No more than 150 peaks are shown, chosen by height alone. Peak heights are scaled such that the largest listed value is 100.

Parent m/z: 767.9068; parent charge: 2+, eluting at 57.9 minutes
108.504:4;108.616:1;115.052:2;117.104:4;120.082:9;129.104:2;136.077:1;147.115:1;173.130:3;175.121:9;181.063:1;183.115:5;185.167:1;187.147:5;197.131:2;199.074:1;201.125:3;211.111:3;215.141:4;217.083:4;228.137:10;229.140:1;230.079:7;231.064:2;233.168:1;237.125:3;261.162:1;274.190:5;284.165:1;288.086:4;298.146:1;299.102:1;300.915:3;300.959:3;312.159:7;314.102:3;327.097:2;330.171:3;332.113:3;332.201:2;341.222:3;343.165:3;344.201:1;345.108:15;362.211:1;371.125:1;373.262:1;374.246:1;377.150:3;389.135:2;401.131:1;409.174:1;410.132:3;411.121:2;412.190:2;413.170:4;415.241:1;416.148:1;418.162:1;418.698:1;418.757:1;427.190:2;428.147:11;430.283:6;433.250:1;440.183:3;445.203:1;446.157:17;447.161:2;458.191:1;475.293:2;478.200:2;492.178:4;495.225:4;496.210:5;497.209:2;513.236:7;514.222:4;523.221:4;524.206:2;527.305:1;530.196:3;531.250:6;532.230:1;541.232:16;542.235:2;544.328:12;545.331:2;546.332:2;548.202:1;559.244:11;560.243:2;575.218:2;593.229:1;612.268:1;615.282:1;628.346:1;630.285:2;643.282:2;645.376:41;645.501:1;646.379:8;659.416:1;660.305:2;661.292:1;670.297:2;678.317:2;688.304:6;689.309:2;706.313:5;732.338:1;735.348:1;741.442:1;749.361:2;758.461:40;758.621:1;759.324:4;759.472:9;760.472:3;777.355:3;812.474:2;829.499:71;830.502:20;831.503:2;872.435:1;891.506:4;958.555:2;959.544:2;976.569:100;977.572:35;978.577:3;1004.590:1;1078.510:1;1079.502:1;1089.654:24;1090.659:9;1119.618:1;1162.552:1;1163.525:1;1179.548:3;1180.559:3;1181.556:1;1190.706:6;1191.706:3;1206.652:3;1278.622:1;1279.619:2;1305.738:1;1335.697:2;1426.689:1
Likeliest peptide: GGDDTLFALTNGVVR, probability 0.99
Modified residues: none | Chemical formula: C66H107N19O23 | Error: +13.2 ppm | Bonds covered: 13 of 14 | Neutral mass: 1533.799 Da
Ion assignments: 175.121 (y1) | 274.190 (y2) | 373.262 (y3) | 430.283 (y4) | 544.328 (y5) | 645.376 (y6) | 758.461 (y7) | 829.499 (y8) | 976.569 (y9) | 1089.654 (y10) | 1190.706 (y11) | 1305.738 (y12) | 115.052 (b2) | 230.079 (b3) | 345.108 (b4) | 446.157 (b5) | 559.244 (b6) | 706.313 (b7) | 777.355 (b8) | 1162.552 (b12) | 527.305 (y5-NH3) | 628.346 (y6-NH3) | 741.442 (y7-NH3) | 812.474 (y8-NH3) | 958.555 (y9-H2O) | 959.544 (y9-NH3) | 327.097 (b4-H2O) | 428.147 (b5-H2O) | 541.232 (b6-H2O) | 688.304 (b7-H2O) | 418.162 (a5) | 531.250 (a6) | 678.317 (a7) | 749.361 (a8) | 187.147 (int. TL-CO) | 197.131 (int. TL-H2O) | 199.074 (int. DT-H2O) | 215.141 (int. TL) | 217.083 (int. DT) | 231.064 (int. DD) | 233.168 (int. LF-CO) | 261.162 (int. LF) | 288.086 (int. GDD) | 314.102 (int. DDT-H2O) | 332.113 (int. DDT) | 332.201 (int. LFA) | 344.201 (int. TLF-H2O) | 362.211 (int. TLF) | 389.135 (int. GDDT) | 433.250 (int. TLFA) | 120.082 (Imm-F) | 447.161 (b5 M+1) | 542.235 (b6-H2O M+1) | 545.331 (y5 M+1) | 560.243 (b6 M+1) | 646.379 (y6 M+1) | 689.309 (b7-H2O M+1) | 830.502 (y8 M+1) | 831.503 (y8 M+2) | 977.572 (y9 M+1) | 978.577 (y9 M+2) | 1090.659 (y10 M+1) | 1191.706 (y11 M+1)
Probable co-eluting peptide: VTESDIMTLATGGKI (2+), giving 201.125 (b2) | 330.171 (b3) | 374.246 (y4) | 475.293 (y5) | 532.230 (b5) | 546.332 (y6) | 659.416 (y7) | 891.506 (y9) | 1004.590 (y10) | 1119.618 (y11) | 1206.652 (y12) | 1335.697 (y13)

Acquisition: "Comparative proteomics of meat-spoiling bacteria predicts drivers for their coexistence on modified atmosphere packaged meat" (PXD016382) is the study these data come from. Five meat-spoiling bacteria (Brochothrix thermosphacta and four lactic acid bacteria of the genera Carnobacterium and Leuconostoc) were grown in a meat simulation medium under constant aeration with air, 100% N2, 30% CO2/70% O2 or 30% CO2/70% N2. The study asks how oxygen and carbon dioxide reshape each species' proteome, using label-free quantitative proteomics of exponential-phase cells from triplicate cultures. The sample: material: bacterial cells; medium: meat simulation medium; time: exponential growth phase. Protein digestion was performed with trypsin. Peptides were fragmented with HCD and the spectra were recorded on Q Exactive HF-X.